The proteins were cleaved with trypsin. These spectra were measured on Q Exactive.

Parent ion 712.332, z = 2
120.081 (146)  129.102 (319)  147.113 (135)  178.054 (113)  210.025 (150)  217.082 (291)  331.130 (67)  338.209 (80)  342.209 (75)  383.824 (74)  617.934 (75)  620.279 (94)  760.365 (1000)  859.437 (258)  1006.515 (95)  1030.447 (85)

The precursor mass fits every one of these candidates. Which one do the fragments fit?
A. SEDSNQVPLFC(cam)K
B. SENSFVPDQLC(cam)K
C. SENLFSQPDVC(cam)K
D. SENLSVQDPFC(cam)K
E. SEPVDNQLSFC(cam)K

B, peptide SENSFVPDQLC(cam)K.

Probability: 99%
Marked peaks:
120.08 → imm(F)
129.10 → y1-H2O
147.11 → y1
217.08 → b2
331.13 → b3
760.37 → y6
859.44 → y7
1006.52 → y8